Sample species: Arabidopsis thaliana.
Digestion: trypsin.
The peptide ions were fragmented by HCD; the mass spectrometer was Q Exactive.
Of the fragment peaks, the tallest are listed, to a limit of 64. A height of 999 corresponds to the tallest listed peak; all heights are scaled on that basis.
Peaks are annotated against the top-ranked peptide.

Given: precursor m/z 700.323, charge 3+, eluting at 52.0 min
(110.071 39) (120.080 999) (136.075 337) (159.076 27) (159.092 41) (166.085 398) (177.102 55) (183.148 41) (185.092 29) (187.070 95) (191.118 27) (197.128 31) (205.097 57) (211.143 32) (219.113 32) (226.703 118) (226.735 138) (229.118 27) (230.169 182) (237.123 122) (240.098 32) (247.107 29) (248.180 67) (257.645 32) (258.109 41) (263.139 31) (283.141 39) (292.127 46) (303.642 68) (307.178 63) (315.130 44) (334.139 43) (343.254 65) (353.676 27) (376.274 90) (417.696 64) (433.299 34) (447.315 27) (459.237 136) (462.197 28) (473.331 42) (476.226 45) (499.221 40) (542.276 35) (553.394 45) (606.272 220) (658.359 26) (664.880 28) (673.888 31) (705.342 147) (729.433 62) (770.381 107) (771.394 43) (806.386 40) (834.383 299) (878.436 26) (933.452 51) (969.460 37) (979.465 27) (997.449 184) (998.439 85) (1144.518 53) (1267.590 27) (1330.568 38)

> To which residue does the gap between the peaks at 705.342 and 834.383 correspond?
The gap comes to 129.041. The residue that fits is glutamate (E), residue mass 129.043.

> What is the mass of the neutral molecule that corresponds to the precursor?
The calculation (m/z − 1.00728) × 3 returns 2097.947 Da.

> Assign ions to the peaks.
immonium F = 120.08, y1 = 166.09, immonium Y = 136.08, b5 = 834.38, b3 = 606.27, b6 = 997.45, tag ion = 230.17, b4 = 705.34, b2 = 459.24, y2 = 237.12, b5-CH4SO = 770.38, internal GE = 187.07, b6 M+1 = 998.44, internal FG = 205.10, internal FG-CO = 177.10, b7 = 1144.52, b6-CH4SO = 933.45, internal SGF = 292.13, internal GEQ = 315.13, b5-CH4SO M+1 = 771.39, internal FGE = 334.14, internal EQ = 258.11, a5 = 806.39, b9 = 1330.57, a6 = 969.46, b3-CH4SO = 542.28, y2-H2O = 219.11, internal EQ-H2O = 240.10, internal M(ox)V = 247.11, internal FGEQ = 462.20, internal GE-CO = 159.08, internal VE = 229.12

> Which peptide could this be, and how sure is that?
(tmt)-NDM(ox)VEYFGEQLSGFAF
Assignment confidence: very strong, 99%

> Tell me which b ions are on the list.
b2, b3, b4, b5, b6, b7 and b9.

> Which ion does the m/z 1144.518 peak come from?
At m/z 1144.518 the ion is b7, which denotes the first 7 residues (NDMVEYF), charge 1+.